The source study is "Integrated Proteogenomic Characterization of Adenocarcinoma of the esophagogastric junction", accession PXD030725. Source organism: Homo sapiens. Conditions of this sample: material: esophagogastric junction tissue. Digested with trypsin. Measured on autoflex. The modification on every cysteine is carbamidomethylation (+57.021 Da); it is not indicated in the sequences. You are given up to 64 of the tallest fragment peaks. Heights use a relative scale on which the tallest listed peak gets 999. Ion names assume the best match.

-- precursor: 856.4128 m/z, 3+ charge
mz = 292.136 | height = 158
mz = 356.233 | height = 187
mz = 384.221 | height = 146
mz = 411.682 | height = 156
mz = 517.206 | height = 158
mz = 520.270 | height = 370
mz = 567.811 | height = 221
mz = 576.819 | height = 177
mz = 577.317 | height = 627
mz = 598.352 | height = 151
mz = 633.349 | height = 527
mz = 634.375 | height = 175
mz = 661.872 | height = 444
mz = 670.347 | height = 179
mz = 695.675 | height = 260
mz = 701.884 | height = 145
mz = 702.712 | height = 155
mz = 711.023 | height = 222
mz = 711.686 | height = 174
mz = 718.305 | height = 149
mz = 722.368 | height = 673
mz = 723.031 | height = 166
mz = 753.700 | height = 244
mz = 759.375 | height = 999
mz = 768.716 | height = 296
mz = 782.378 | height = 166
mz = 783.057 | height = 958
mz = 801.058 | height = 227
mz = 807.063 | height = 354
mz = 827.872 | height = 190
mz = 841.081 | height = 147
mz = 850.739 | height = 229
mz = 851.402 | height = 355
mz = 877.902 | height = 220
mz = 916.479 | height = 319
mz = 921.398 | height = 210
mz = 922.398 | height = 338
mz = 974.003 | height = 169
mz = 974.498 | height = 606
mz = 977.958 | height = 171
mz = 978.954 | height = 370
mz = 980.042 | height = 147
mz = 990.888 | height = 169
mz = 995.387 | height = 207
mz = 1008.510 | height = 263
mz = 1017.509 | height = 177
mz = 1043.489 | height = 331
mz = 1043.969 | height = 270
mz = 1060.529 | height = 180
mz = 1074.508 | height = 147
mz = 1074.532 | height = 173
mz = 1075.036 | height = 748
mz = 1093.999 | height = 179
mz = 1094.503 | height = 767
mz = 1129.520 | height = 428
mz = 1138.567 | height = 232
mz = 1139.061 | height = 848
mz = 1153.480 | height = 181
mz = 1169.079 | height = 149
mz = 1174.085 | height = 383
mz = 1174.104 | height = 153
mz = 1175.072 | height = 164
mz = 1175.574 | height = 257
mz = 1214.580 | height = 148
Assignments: y3+ = 292.136, b9++ = 520.270, b10++ = 576.819, b11++ = 633.349, b12++ = 661.872, b17++ = 916.479, b18++ = 974.003, b19++ = 1017.509, b20++ = 1074.532, b21++ = 1138.567, b22++ = 1174.085, y5-NH3+ = 517.206, b10-H2O++ = 567.811, b19-H2O++ = 1008.510, precursor-NH3+++ = 850.739
First choice: ATRPEELLELLGGSHDLDSNQAAM (85%); or something else (15%)
Modifications: none; Bonds covered: 10 of 23; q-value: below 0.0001; Protein match: FAST kinase domain-containing protein 4 (TBRG4, Q969Z0); Protein positions: 79-102; Precursor neutral mass: 2566.217 Da